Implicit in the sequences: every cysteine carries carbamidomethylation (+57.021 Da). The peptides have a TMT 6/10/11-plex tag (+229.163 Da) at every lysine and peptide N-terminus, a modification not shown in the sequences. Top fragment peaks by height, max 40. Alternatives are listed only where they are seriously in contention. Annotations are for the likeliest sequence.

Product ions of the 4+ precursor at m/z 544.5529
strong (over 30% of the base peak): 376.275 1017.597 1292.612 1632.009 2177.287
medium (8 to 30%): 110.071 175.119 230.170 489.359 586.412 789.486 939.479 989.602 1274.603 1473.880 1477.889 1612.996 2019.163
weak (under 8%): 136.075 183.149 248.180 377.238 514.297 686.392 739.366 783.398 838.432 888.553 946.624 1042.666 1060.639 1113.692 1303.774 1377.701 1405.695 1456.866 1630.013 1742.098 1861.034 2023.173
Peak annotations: 376.275 (y(1)), 489.359 (y(2)), 586.412 (y(3)), 377.238 (b(1)), 739.366 (b(4)), 838.432 (b(5)), 939.479 (b(6)), 1292.612 (b(9)), 1405.695 (b(10)), 1274.603 (b(9)-H2O), 1377.701 (a(10)), 110.071 (imm H), 230.170 (tag ion)
Match: FTCTVTHTDLPSPLK, 99%
Cleavages seen: 9 of 14
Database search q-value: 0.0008

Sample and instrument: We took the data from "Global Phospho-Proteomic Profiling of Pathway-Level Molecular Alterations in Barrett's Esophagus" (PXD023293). This one is from Homo sapiens. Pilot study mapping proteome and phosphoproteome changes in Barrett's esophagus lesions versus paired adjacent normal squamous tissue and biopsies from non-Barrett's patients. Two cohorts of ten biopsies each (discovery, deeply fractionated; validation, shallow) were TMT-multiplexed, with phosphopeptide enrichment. Sample details: material: esophageal biopsy; multiplexed: Barrett's esophagus, paired adjacent normal and non-Barrett's control biopsies. The peptides come from proteins digested with trypsin. Measurements were performed with Q Exactive HF-X as the instrument. Note that fragments of known charge are reported as if singly charged.